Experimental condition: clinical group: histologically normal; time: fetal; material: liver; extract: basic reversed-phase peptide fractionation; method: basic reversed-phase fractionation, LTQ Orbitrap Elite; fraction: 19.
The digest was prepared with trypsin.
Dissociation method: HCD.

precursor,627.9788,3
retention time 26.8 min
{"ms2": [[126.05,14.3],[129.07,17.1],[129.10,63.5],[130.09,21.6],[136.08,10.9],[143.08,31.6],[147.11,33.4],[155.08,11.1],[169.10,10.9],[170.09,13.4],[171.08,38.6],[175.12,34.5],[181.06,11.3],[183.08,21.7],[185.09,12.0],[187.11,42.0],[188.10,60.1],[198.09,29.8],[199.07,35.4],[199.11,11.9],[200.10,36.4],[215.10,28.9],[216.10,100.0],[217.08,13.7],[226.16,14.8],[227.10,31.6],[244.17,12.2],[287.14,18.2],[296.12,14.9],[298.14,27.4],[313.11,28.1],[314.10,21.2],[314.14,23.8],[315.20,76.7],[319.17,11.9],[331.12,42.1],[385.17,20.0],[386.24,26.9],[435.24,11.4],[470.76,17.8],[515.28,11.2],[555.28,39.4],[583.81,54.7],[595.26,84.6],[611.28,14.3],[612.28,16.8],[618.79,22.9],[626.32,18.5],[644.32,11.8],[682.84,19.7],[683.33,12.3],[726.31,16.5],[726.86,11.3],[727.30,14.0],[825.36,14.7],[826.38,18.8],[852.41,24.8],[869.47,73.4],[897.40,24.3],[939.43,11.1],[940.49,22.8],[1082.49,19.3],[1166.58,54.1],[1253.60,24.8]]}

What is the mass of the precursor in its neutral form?
1880.915 Da. Working: subtract the proton mass 1.00728 from the m/z, then multiply by 3.

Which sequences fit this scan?
NTDVAQSPEAPKQ(deam)EAPAK, 98%

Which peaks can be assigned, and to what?
147.11	y1 +K
315.20	y3 +PA
386.24	y4 +A
515.28	y5 +E
869.47	y8 +PKQ(deam)
435.24	y8^2
470.76	y9^2 +A
583.81	y11^2 +PE
216.10	b2 +NT
331.12	b3 +D
129.10	y1-18
130.09	y1-17
626.32	y6-18
682.84	y13-17^2
198.09	b2-18
199.07	b2-17
313.11	b3-18
314.10	b3-17
611.28	b6-18
188.10	a2
169.10	int. AP
185.09	int. SP
187.11	int. DV-28
199.11	int. PE-28
200.10	int. AQ
215.10	int. DV
217.08	int. TD
226.16	int. PK
227.10	int. PE
287.14	int. AQS
296.12	int. SPE-18
298.14	int. PEA
314.14	int. SPE
385.17	int. SPEA
555.28	int. PKQ(deam)EA

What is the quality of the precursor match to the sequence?
The calculated m/z equals 627.9778; accordingly, the error equals +1.6 ppm.

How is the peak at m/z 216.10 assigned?
The ion observed at m/z 216.10 is b2. It represents the first 2 residues (NT), charge 1+.

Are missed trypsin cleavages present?
The missed-cleavage count is 1, with no cut after K12.

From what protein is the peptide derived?
Ribosome-binding protein 1 (RRBP1, Q9P2E9), residues 609 to 626.